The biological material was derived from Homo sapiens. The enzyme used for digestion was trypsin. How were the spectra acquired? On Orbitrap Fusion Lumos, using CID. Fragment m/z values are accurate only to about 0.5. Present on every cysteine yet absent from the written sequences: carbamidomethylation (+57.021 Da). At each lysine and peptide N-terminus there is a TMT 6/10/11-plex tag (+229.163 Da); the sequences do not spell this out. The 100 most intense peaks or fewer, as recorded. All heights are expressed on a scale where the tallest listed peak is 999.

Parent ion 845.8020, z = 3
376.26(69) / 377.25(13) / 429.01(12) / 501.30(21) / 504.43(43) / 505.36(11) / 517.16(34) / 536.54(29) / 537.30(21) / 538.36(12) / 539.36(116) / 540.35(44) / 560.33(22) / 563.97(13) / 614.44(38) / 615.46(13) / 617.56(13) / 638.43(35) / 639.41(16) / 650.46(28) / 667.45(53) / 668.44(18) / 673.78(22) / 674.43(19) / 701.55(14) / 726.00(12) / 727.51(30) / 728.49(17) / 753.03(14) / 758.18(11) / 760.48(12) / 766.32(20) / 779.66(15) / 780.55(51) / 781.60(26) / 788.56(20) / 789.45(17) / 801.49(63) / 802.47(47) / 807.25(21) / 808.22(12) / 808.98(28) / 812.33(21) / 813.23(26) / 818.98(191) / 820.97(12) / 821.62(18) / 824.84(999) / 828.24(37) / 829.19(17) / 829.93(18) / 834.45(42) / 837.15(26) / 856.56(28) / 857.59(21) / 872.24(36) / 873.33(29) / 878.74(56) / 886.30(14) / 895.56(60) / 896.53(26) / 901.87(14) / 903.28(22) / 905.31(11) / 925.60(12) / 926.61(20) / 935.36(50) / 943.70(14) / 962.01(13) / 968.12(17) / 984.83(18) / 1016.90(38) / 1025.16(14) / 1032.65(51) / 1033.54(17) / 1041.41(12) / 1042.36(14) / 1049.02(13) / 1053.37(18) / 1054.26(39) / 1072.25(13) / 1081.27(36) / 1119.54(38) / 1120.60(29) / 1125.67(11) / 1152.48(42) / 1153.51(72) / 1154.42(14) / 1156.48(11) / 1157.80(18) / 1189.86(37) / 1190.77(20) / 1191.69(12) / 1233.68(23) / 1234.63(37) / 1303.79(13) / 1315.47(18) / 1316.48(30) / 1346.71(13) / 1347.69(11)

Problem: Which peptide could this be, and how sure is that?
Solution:
* SLAILESM[+15.9949]VLNSHDLYQK (prob. 0.99)

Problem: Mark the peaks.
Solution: 376.26 is y1, 377.25 is y1 iso1, 501.30 is b3, 504.43 is y2, 505.36 is y2 iso1, 614.44 is b4, 615.46 is b4 iso1, 650.46 is y3-NH3, 667.45 is y3, 668.44 is y3 iso1, 727.51 is b5, 728.49 is b5 iso1, 780.55 is y4, 781.60 is y4 iso1, 856.56 is b6, 895.56 is y5, 896.53 is y5 iso1, 1032.65 is y6, 1033.54 is y6 iso1, 1189.86 is b9, 1190.77 is b9 iso1, 1233.68 is y8

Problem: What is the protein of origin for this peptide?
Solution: Engulfment and cell motility protein 1 (ELMO1, Q92556), residues 201 to 218.

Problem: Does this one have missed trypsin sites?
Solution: Missed cleavages: none.

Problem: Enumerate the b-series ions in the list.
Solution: b3, b4, b5, b6 and b9.

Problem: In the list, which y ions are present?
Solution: y1, y2, y3, y4, y5, y6 and y8.